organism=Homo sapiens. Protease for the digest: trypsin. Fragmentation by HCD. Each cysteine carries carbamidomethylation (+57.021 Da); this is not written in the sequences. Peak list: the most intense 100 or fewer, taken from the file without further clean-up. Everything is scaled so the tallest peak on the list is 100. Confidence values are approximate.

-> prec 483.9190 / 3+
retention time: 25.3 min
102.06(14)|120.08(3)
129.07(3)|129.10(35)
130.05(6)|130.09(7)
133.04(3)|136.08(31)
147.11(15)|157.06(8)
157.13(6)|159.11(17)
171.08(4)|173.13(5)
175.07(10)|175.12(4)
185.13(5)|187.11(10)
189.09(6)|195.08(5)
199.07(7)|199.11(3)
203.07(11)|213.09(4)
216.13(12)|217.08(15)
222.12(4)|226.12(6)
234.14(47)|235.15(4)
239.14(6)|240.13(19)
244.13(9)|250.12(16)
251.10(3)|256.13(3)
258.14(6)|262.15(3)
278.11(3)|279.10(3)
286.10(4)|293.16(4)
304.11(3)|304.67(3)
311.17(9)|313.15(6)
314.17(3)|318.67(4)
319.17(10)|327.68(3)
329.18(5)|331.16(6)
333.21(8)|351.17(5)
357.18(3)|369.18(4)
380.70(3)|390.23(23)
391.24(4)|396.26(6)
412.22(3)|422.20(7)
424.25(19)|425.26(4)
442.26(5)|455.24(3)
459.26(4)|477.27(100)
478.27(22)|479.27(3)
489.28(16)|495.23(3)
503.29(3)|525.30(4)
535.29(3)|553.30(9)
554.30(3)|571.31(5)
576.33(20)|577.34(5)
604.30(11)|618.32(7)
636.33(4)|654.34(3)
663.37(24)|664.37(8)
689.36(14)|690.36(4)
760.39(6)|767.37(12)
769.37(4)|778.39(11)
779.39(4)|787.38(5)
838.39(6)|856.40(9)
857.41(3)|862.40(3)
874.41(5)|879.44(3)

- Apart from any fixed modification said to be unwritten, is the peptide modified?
  No modification to report.

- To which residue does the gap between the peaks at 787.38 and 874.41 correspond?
  The gap is 87.03, which matches serine (S), residue mass 87.03.

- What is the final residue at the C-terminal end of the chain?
  Lysine, K.

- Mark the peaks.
  102.06 a1 | 129.10 y1-18 | 130.09 y1-17 | 147.11 y1 | 157.13 internal AL-28 | 175.07 internal DS-28 | 185.13 internal AL | 187.11 y4-17^2 | 189.09 internal TD-28 | 199.07 internal TD-18 | 203.07 internal DS | 216.13 y2-18 | 217.08 internal TD | 226.12 internal VSG-18 | 234.14 y2 | 235.15 y2 M+1 | 239.14 y5^2 | 240.13 b2-18 | 244.13 internal VSG | 258.14 b2 | 286.10 internal TDS-18 | 304.11 internal TDS | 311.17 b3-18 | 314.17 internal ALE | 327.68 b6-18^2 | 329.18 b3 | 331.16 internal SVSG | 333.21 y3 | 390.23 y4 | 391.24 y4 M+1 | 424.25 b4-18 | 425.26 b4-18 M+1 | 442.26 b4 | 459.26 y5-18 | 477.27 y5 | 478.27 y5 M+1 | 479.27 y5 M+2 | 553.30 b5-18 | 554.30 b5-18 M+1 | 571.31 b5 | 576.33 y6 | 577.34 y6 M+1 | 654.34 b6-18 | 663.37 y7 | 664.37 y7 M+1 | 769.37 b7-18 | 778.39 y8 | 779.39 y8 M+1 | 787.38 b7 | 856.40 b8-18 | 857.41 b8-18 M+1 | 874.41 b8 | 879.44 y9

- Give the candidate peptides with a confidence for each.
  1. EKALETDSVSGVSK (99%)

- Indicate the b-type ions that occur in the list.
  b2, b3, b4, b5, b7 and b8.

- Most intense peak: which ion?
  m/z 477.27, ion y5, the last 5 residues (SGVSK), charge 1+.